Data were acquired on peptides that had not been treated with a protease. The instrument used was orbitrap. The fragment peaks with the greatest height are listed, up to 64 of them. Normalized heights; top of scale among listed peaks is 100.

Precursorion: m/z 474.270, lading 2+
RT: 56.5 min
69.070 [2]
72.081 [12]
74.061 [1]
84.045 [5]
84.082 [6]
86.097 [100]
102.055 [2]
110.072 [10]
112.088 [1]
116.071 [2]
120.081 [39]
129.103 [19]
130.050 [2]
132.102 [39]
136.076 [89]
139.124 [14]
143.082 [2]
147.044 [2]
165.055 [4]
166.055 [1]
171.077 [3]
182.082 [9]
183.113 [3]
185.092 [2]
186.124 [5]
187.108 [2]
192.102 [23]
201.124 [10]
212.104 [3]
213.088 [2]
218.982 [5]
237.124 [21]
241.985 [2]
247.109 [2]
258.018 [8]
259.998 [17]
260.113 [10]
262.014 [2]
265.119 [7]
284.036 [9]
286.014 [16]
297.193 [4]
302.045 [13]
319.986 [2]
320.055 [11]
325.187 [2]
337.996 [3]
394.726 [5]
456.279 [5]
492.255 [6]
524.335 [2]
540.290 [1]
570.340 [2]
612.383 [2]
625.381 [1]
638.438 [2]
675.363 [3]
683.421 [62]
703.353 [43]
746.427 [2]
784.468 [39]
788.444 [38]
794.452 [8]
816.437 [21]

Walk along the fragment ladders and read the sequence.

The precursor ion (m/z 474.270, charge 2+) has a neutral mass of 946.525 Da.

y ions: C-terminus first, starting mass water plus a proton (19.018):
y1 132.102: +113.084 = L/I
y? 456.279: +324.177 = a gap, left open
y? 612.383: +156.104 = R
y? 683.421: +71.038 = A
y? 784.468: +101.047 = T
MH+ - last y ion: 163.06 = Y

With a proton (1.007) as the starting point, the b ladder from the N-terminus reads:
b2 265.119: +264.112 = a gap that may be T + Y (this step gives no order)
b4 492.255: +227.136 = a gap that may be A + R, or L/I + N, or Q + V (this step gives no order)
b? 703.353: +211.098 = a gap that may be N + P (this step gives no order)
b? 816.437: +113.084 = L/I
Going from the last b ion to the whole peptide (MH+ minus water): 113.09 = L/I

What the steps support is YTAR[211.098 Da]LL; they leave the rest open. Any L could be I.

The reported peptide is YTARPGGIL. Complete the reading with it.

PGG weighs 211.096, for the gap of 211.098.
The whole peptide comes to 946.524 Da, against 946.525 measured.

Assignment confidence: 0.99
Annotated peaks: y1 at 132.102 | y5 at 456.279 | y6 at 612.383 | y7 at 683.421 | y8 at 784.468 | b2 at 265.119 | b4 at 492.255 | b7 at 703.353 | b8 at 816.437 | b2-H2O at 247.109 | a2 at 237.124 | a7 at 675.363 | a8 at 788.444 | internal PGG at 212.104 | internal PGGI at 325.187 | imm T at 74.061 | imm L/I at 86.097 | imm R-NH3 at 112.088 | imm Y at 136.076